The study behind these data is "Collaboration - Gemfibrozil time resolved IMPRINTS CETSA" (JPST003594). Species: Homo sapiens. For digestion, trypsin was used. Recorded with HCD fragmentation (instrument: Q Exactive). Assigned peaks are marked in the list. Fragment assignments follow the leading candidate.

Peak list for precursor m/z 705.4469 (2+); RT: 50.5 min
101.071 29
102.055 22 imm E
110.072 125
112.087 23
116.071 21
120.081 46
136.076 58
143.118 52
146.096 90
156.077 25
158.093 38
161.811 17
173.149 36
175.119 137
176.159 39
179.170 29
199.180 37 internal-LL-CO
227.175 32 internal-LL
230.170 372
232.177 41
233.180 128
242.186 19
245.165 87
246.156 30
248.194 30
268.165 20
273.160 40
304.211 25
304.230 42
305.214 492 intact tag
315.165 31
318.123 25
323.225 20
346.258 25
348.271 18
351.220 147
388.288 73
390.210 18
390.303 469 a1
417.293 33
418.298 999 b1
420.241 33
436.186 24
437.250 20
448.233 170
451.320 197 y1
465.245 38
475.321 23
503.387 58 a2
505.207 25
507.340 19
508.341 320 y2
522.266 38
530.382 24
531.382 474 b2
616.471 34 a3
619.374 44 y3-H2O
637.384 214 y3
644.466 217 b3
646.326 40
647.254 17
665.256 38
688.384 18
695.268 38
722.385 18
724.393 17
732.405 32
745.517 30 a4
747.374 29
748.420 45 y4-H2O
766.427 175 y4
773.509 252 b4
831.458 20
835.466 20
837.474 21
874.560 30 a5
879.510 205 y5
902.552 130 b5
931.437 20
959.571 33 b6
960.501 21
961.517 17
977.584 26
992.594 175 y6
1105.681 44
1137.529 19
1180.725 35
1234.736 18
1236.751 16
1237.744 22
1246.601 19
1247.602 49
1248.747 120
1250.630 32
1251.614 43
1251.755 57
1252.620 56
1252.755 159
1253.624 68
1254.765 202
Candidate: [TMTpro]-LLLEEGK[TMTpro]
Conf.: about even, 50%
Runners-up: [TMTpro]-LLLEGEK[TMTpro] - less likely, 20%